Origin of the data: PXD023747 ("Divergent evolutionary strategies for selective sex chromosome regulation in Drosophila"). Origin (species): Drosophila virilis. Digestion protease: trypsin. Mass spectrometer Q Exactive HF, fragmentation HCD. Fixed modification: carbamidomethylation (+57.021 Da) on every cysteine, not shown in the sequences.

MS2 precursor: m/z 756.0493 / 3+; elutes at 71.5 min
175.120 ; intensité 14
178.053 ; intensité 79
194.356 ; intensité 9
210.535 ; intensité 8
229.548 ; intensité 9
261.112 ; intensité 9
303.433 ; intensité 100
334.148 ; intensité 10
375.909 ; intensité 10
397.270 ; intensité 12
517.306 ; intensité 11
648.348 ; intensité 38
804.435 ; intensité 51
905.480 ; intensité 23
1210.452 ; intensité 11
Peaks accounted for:
  175.120 y1
  517.306 y4
  648.348 y5
  804.435 y7
  905.480 y8
Best hit: ILTETDSLEMDLTGVMTLQR
Conf.: very likely, 90%
Alternatives: none close
Modifications: none; Formula: C95H164N24O35S2; Calculated monoisotopic mass: 2265.1232 Da; Error: +1.3 ppm; Explained intensity: 35%; Bonds covered: 5 of 19; Protein: Spectrin beta chain (Dvir\GJ15641, A0A0Q9WDA0); Residues: 974-993; Precursor neutral mass: 2265.126 Da